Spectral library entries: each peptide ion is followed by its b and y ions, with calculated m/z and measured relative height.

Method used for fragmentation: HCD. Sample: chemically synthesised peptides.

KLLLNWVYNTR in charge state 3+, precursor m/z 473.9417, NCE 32
175.119: 6 <y1>
242.186: 1 <b2>
276.167: 4 <y2>
277.140: 1 <y4(2+)>
326.674: 1 <y5(2+)>
355.270: 5 <b3>
384.742: 1 <b6(2+)>
390.210: 13 <y3>
468.354: 4 <b4>
553.273: 100 <y4>
582.397: 6 <b5>
623.353: 1 <b10(2+)>
652.341: 17 <y5>
768.477: 14 <b6>
838.421: 2 <y6>
867.545: 1 <b7>
952.464: 1 <y7>

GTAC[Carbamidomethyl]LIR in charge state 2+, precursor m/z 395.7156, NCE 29
159.076: 19 <b2>
175.119: 24 <y1>
281.163: 9 <y4(2+)>
288.203: 22 <y2>
316.681: 4 <y5(2+)>
367.205: 2 <y6(2+)>
401.287: 52 <y3>
503.228: 1 <b5>
561.318: 81 <y4>
632.355: 100 <y5>
733.403: 1 <y6>

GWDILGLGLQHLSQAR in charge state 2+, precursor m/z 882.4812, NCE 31
175.119: 11 <y1>
244.108: 22 <b2>
246.156: 7 <y2>
359.135: 95 <b3>
374.215: 4 <y3>
461.247: 21 <y4>
472.219: 29 <b4>
505.281: 7 <y9(2+)>
561.823: 6 <y10(2+)>
574.331: 15 <y5>
585.303: 7 <b5>
590.333: 19 <y11(2+)>
642.325: 11 <b6>
646.875: 15 <y12(2+)>
703.417: 5 <y13(2+)>
711.390: 26 <y6>
760.931: 6 <y14(2+)>
812.430: 4 <b8>
839.448: 23 <y7>
952.532: 18 <y8>
1009.554: 74 <y9>
1122.638: 22 <y10>
1179.659: 100 <y11>
1292.743: 51 <y12>
1303.716: 5 <b12>
1405.827: 4 <y13>
1520.854: 6 <y14>

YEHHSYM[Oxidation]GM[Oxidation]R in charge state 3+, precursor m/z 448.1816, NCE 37
175.119: 80 <y1>
379.176: 100 <y3>
430.172: 63 <b3>
457.186: 19 <y7(2+)>
526.211: 52 <y4>
567.231: 17 <b4>
654.263: 15 <b5>
776.307: 21 <y6>

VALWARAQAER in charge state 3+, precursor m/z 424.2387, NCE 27
171.113: 15 <b2>
175.119: 6 <y1>
284.197: 1 <b3>
304.162: 1 <y2>
365.701: 2 <y6(2+)>
375.199: 1 <y3>
401.220: 25 <y7(2+)>
494.260: 64 <y8(2+)>
503.257: 1 <y4>
550.802: 100 <y9(2+)>
574.294: 2 <y5>
586.320: 76 <y10(2+)>

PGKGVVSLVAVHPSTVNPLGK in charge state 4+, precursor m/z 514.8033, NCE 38
147.113: 37 <y1>
155.081: 29 <b2>
204.134: 45 <y2>
283.176: 26 <b3>
313.187: 7 <b7(2+)>
317.218: 8 <y3>
340.198: 14 <b4>
408.235: 6 <y8(2+)>
414.271: 52 <y4>
439.266: 36 <b5>
456.761: 9 <y9(2+)>
525.291: 25 <y10(2+)>
528.314: 19 <y5>
538.335: 20 <b6>
610.343: 18 <y12(2+)>
625.367: 22 <b7>
659.878: 23 <y13(2+)>
716.420: 16 <y14(2+)>
728.430: 10 <y7>
738.451: 15 <b8>
759.936: 8 <y15(2+)>
815.462: 18 <y8>
912.515: 100 <y9>
1049.574: 13 <y10>

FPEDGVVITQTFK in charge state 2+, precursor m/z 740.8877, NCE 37
147.113: 39 <y1>
245.128: 50 <b2>
294.181: 48 <y2>
374.171: 17 <b3>
395.229: 59 <y3>
489.198: 15 <b4>
523.287: 30 <y4>
546.219: 6 <b5>
624.335: 100 <y5>
645.288: 13 <b6>
667.354: 17 <y12(2+)>
737.419: 65 <y6>
744.356: 16 <b7>
836.488: 81 <y7>
857.440: 5 <b8>
935.556: 12 <y8>
958.488: 2 <b9>
992.578: 31 <y9>
1086.547: 1 <b10>
1107.604: 46 <y10>
1236.647: 37 <y11>
1333.700: 5 <y12>

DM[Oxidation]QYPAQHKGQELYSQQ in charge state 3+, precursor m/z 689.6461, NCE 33
147.076: 100 <y1>
263.070: 56 <b2>
275.135: 7 <y2>
362.167: 7 <y3>
391.128: 65 <b3>
525.230: 2 <y4>
554.192: 17 <b4>
650.791: 1 <b11(2+)>
715.312: 5 <b12(2+)>
757.373: 5 <y13(2+)>
771.854: 3 <b13(2+)>
838.905: 1 <y14(2+)>
853.386: 1 <b14(2+)>
896.902: 1 <b15(2+)>
952.437: 1 <y8>

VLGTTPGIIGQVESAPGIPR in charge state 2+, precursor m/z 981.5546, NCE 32
175.119: 7 <y1>
213.160: 12 <b2>
270.181: 6 <b3>
272.172: 21 <y2>
385.256: 4 <y3>
539.330: 37 <y5>
697.394: 16 <y14(2+)>
697.399: 16 <y7>
739.435: 4 <b8>
745.920: 50 <y15(2+)>
796.444: 5 <y16(2+)>
826.442: 16 <y8>
925.510: 15 <y9>
1053.569: 8 <y10>
1110.590: 66 <y11>
1223.674: 56 <y12>
1336.758: 6 <y13>
1393.780: 12 <y14>
1490.833: 100 <y15>

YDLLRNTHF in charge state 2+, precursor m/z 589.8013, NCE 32
166.086: 81 <y1>
279.098: 42 <b2>
303.145: 44 <y2>
392.182: 20 <b3>
394.214: 9 <y6(2+)>
404.193: 6 <y3>
438.732: 5 <b7(2+)>
450.756: 74 <y7(2+)>
507.262: 53 <b8(2+)>
508.270: 26 <y8(2+)>
518.236: 4 <y4>
661.367: 12 <b5>
674.337: 20 <y5>
775.410: 20 <b6>
787.421: 32 <y6>
876.457: 100 <b7>
900.505: 34 <y7>
1013.516: 22 <b8>
1015.532: 39 <y8>